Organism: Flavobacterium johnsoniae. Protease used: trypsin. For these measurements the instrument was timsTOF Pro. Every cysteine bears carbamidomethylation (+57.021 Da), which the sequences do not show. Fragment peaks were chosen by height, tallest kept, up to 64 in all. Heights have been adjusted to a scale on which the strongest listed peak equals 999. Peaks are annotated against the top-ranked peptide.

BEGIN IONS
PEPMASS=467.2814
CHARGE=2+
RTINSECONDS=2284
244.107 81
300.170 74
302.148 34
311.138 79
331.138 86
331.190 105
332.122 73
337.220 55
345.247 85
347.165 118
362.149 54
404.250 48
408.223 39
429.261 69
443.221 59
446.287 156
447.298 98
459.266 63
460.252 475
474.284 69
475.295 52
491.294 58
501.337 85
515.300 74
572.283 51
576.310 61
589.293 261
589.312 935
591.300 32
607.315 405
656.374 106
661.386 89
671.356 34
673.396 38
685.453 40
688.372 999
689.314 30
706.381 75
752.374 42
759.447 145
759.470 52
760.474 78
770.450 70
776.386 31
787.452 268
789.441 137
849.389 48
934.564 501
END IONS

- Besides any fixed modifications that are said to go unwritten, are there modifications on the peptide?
  No, nothing to report.

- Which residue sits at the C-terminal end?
  It is lysine (K).

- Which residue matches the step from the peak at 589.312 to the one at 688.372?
  The interval measures 99.060 and matches valine (V), residue mass 99.068.

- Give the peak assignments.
  y(3) +VVK at 345.247, b(4) at 474.284, b(5) +D at 589.312, b(6) +V at 688.372, b(7) +V at 787.452, y(7)-H2O at 759.447, b(5)-NH3 at 572.283, b(6)-NH3 at 671.356, a(4) at 446.287

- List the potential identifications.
  RGFIDVVK (fairly high, 90%)